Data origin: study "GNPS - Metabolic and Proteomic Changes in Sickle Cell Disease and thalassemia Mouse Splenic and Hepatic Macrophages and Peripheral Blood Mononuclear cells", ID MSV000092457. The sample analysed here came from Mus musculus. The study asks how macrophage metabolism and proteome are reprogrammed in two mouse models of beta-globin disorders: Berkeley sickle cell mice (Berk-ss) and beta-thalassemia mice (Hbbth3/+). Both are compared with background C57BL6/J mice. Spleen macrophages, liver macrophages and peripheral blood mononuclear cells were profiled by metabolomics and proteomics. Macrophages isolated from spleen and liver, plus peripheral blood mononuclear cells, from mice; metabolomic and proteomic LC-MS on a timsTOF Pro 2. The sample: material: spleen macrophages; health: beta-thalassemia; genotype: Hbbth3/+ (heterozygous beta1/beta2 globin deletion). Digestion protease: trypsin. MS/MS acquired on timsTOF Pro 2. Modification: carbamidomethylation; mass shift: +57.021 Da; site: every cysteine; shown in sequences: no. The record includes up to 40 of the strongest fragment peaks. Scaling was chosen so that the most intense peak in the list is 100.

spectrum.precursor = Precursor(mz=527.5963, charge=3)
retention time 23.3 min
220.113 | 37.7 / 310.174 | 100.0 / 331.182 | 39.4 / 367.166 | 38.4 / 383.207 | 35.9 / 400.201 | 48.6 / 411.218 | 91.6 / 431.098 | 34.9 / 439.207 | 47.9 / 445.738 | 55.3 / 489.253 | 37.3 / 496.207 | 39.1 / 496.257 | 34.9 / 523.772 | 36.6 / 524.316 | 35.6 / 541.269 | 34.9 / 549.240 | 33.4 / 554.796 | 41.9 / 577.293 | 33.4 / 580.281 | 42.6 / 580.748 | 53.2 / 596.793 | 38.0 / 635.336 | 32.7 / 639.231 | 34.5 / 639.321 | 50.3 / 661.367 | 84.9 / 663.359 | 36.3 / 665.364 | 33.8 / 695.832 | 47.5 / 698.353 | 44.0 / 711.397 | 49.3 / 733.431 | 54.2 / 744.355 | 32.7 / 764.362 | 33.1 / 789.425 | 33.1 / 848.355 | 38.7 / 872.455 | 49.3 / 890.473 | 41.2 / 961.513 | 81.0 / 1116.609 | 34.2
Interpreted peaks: 310.17: y2 +YK | 411.22: y3 +T | 524.32: y4 +I | 661.37: y5 +H | 331.18: y5++ | 789.43: y6 +Q | 890.47: y7 +T | 445.74: y7++ | 961.51: y8 +A | 554.80: y9++ +F | 872.46: y7-H2O | 639.32: y10-NH3++
Likeliest peptide: ASQWFATQHITYK
Reliability: 0.99
Not ruled out: none
Mods: none
Elemental formula: C74H105N19O20
Theoretical neutral mass: 1579.7783 Da
Matched intensity: 39%
Bonds covered: 8 of 12
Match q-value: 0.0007
Residues the ladder does not order: A1-W4, Y12-K13